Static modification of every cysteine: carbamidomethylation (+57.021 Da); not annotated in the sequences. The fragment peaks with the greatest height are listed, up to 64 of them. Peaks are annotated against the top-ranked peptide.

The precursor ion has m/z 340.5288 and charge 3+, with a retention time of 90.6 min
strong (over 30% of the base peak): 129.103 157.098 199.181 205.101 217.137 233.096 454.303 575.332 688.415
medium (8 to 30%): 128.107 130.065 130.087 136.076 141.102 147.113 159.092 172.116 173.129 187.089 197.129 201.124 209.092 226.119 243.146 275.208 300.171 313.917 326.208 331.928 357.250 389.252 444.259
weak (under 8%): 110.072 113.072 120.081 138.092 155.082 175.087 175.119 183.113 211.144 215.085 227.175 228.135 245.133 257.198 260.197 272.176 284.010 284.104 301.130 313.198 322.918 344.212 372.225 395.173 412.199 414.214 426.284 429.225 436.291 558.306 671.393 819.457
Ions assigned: y1 +K = 147.113 | y2 +K = 275.208 | y3 +N = 389.252 | y4 +W = 575.332 | y5 +L = 688.415 | y6 +M = 819.457 | b2 +VT = 201.124 | y1-H2O = 129.103 | y1-NH3 = 130.087 | y2-H2O = 257.198 | y3-NH3 = 372.225 | y4-NH3 = 558.306 | y5-NH3 = 671.393 | b2-H2O = 183.113 | a2 = 173.129 | int(LWN) = 414.214 | int(WNK) = 429.225 | Imm-W = 159.092
Proposed sequence: VTMLWNKK (prob. 99%)
Theoretical neutral mass: 1018.5634 Da
Precursor error: +1.2 ppm
Explained intensity: 34%
Species: Homo sapiens
Measured neutral mass: 1018.565 Da

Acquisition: The origin of the sample is Homo sapiens. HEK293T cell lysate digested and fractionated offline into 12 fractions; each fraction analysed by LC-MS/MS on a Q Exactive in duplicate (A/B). The sample: strain: HEK293T; material: cells; method: Q Exactive, data-dependent MS/MS. The sample was digested using trypsin. Acquired with HCD fragmentation.